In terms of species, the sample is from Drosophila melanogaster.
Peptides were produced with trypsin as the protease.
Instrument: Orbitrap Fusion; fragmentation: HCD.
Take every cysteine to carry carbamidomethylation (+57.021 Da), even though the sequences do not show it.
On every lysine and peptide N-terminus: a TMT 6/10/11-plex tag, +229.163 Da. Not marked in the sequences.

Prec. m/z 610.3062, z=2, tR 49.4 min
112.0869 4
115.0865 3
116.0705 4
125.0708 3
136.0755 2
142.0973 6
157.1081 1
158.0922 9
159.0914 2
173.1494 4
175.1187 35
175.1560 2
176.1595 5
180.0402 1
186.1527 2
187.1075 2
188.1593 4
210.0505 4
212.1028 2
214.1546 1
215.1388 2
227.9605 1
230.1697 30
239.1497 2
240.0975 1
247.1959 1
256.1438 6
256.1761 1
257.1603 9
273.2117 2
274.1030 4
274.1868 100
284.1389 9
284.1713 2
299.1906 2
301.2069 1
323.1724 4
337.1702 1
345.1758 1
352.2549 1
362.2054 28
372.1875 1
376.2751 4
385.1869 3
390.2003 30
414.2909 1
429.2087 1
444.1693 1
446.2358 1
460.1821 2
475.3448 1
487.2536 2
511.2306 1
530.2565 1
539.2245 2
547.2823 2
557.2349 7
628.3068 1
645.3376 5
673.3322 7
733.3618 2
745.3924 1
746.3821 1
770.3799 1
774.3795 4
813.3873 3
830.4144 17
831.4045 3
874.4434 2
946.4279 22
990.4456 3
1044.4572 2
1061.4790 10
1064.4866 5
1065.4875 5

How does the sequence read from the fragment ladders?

For the precursor at m/z 610.3062 in charge state 2+, the neutral mass is 1218.598 Da.

Series: y; read from: C-terminus; start: water plus a proton (19.018):
y1 175.1187: +156.1009 = R
y2 274.1868: +99.0681 = V
y4 446.2358: +172.0490 = a gap, perhaps D + G
y5 547.2823: +101.0465 = T
y6 733.3618: +186.0795 = W
y7 830.4144: +97.0526 = P
Gap from the last y ion to MH+: 389.19 = C(+57.02) with the terminal +229.16

We read the b series from the N-terminus, starting from a proton (1.007):
b1 390.2003: +389.1930 = C(+57.02) with the terminal +229.16
b2 487.2536: +97.0533 = P
b3 673.3322: +186.0786 = W
b4 774.3795: +101.0473 = T
b5 831.4045: +57.0250 = G
b6 946.4279: +115.0234 = D
Going from the last b ion to the whole peptide (MH+ minus water): 255.17 = a gap, perhaps R + V

The peptide in the match is CPWTGDVR, at 1218.602 Da by calculation.

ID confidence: confident, 99%
Peak annotations: 112.0869 = immonium R-NH3, 157.1081 = y1-H2O+, 158.0922 = y1-NH3+, 159.0914 = immonium W, 175.1187 = y1+, 230.1697 = cleaved tag, 256.1438 = int(PW-CO), 256.1761 = y2-H2O+, 257.1603 = y2-NH3+, 274.1030 = int(TGD), 274.1868 = y2+, 284.1389 = int(PW), 362.2054 = a1+, 372.1875 = y3-NH3+, 385.1869 = int(PWT), 390.2003 = b1+, 429.2087 = y4-NH3+, 446.2358 = y4+, 460.1821 = int(WTGD), 487.2536 = b2+, 530.2565 = y5-NH3+, 547.2823 = y5+, 557.2349 = int(PWTGD), 645.3376 = a3+, 673.3322 = b3+, 733.3618 = y6+, 746.3821 = a4+, 774.3795 = b4+, 813.3873 = b5-H2O+, 830.4144 = y7+, 831.4045 = b5+, 946.4279 = b6+